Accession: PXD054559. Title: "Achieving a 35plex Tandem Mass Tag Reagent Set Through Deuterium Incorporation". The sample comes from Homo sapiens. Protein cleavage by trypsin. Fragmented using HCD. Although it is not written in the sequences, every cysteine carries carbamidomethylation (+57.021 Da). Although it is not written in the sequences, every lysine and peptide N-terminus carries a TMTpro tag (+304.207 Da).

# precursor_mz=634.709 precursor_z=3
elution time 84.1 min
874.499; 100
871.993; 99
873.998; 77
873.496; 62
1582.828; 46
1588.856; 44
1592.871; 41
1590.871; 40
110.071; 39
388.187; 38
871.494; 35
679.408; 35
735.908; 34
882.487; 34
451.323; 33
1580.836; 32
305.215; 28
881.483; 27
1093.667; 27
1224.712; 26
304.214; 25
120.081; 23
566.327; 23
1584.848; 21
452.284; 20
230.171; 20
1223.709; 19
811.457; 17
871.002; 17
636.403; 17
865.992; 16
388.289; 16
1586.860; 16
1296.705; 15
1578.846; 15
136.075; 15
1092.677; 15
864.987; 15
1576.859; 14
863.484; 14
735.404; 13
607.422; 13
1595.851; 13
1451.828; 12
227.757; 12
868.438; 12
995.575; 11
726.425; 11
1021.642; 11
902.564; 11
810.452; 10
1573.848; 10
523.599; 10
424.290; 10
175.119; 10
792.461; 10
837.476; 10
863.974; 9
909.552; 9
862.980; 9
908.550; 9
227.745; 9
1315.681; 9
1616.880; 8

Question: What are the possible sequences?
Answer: FNLMAIVSDRK
Estimated confidence: high

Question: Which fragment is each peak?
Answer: 120.081 imm F | 304.214 y2^2 | 305.215 tag ion | 424.290 a1 | 451.323 y1 | 452.284 b1 | 566.327 b2 | 607.422 y2 | 679.408 b3 | 792.461 y4-17 | 810.452 b4 | 863.484 b5-18 | 881.483 b5 | 908.550 y5 | 909.552 y5 13C | 1021.642 y6 | 1092.677 y7 | 1223.709 y8 | 1224.712 y8 13C | 1451.828 b10

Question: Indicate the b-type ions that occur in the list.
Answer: b1, b2, b3, b4, b5 and b10.